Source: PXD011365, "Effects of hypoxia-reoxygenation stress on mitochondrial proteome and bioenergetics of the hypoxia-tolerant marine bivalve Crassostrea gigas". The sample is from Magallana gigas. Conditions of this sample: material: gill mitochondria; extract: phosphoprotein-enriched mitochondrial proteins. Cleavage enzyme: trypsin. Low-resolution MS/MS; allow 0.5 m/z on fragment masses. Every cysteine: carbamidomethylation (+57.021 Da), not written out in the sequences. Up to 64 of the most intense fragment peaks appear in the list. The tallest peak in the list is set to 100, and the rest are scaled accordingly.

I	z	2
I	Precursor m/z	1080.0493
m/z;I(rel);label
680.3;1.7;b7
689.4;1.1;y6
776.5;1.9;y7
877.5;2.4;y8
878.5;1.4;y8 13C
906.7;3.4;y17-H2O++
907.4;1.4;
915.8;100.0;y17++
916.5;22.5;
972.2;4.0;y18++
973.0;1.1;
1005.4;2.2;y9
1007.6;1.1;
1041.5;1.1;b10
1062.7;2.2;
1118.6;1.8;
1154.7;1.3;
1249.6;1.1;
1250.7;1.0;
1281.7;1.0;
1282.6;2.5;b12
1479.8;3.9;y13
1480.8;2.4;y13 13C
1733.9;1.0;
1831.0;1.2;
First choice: DTLPPGVTEMLQTSSNELVK (high)
Formula: C92H155N23O34S | Matched intensity: 78% | Bonds covered: 8 of 19 | From protein: non-specific serine/threonine protein kinase (A0A8W8HXJ1) | Organism: Magallana gigas | Observed mass: 2158.084 Da